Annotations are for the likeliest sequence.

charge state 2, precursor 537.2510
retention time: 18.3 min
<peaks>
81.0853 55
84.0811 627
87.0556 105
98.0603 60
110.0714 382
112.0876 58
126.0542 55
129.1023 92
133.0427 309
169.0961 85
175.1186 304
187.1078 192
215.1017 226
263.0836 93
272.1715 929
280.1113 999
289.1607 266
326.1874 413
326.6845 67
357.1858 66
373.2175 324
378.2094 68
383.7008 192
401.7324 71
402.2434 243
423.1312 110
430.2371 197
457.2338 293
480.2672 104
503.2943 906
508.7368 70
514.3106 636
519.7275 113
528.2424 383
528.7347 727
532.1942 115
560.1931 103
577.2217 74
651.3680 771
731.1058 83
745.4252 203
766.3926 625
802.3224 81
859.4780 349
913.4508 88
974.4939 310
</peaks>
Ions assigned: 110.0714 [immonium H], 112.0876 [immonium R-17], 133.0427 [a1], 175.1186 [y1], 272.1715 [y2], 280.1113 [a2], 326.1874 [y4^2+], 383.7008 [y5^2+], 423.1312 [b3], 457.2338 [y6^2+], 514.3106 [y3], 528.2424 [precursor-18^2+], 528.7347 [precursor-17^2+], 532.1942 [a4], 560.1931 [b4], 651.3680 [y4], 766.3926 [y5], 802.3224 [b5], 913.4508 [y6]
Likeliest peptide: C(+57.02)FDHK(+114.04)PR (0.99)
Mods: carbamidomethylation on C1 and a diglycine remnant of ubiquitin on K5
Monoisotopic mass: 1072.4872 Da
Precursor error: +0.2 ppm
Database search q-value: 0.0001
Species: Mus musculus
Residues the ladder does not order: none

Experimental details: Sample from Mus musculus. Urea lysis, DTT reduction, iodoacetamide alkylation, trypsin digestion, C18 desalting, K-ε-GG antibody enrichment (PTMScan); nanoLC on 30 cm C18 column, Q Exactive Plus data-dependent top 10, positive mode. Sample conditions: material: macrophages; treatment: lipopolysaccharide; extract: K-ε-GG ubiquitin remnant peptide enrichment. Digested with trypsin. These are HCD spectra.